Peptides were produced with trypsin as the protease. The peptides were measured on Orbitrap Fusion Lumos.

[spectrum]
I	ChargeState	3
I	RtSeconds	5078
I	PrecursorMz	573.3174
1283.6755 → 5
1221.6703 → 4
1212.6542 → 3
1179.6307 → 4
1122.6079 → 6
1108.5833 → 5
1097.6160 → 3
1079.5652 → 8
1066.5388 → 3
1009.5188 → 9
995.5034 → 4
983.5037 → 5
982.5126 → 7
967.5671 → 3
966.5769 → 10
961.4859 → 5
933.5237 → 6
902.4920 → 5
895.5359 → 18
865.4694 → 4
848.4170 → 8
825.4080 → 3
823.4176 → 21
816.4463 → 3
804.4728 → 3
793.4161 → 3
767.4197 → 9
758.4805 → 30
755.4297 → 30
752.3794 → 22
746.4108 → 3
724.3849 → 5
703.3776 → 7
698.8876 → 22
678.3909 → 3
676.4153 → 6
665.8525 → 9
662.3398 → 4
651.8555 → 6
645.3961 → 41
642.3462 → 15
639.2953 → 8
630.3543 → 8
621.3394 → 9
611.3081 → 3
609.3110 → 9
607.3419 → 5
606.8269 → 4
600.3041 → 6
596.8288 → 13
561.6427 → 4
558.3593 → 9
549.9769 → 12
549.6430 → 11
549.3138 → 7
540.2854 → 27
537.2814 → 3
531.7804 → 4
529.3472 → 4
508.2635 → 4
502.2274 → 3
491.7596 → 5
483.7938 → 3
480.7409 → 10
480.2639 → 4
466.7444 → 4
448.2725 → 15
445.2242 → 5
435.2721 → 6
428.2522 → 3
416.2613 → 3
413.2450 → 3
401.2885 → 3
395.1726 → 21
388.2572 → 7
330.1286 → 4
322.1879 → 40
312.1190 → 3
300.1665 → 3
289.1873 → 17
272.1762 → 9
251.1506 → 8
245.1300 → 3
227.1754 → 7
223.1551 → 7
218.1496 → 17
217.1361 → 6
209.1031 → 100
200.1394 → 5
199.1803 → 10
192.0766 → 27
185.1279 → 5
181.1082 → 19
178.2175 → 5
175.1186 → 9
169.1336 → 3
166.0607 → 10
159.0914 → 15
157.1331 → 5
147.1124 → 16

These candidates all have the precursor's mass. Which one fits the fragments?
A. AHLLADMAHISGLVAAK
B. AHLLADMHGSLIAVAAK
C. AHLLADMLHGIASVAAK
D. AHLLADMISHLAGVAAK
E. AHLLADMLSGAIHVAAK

Answer: A
Ion matches (b and y): 29 for A, 21 for B, 21 for C, 21 for D and 22 for E.

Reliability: firm
Fragment matches: y1 = 147.1124, y2 = 218.1496, y3 = 289.1873, y4 = 388.2572, y6 = 558.3593, y7 = 645.3961, y8 = 758.4805, y9 = 895.5359, y9^2 = 448.2725, y10 = 966.5769, y10^2 = 483.7938, y11 = 1097.6160, y11^2 = 549.3138, y12 = 1212.6542, y12^2 = 606.8269, y13 = 1283.6755, y13^2 = 642.3462, y14^2 = 698.8876, y15^2 = 755.4297, y16^3 = 549.6430, b2 = 209.1031, b3 = 322.1879, b4 = 435.2721, b6 = 621.3394, b7 = 752.3794, b8 = 823.4176, b9^2 = 480.7409, b10^2 = 537.2814, b12^2 = 609.3110, b13^2 = 665.8525, y2-18 = 200.1394, b12-18^2 = 600.3041, a2 = 181.1082, a7 = 724.3849, int LA-28 = 157.1331, int LA = 185.1279, int LL-28 = 199.1803, int HL-28 = 223.1551, int LL = 227.1754, int HL = 251.1506, y16^3+i = 549.9769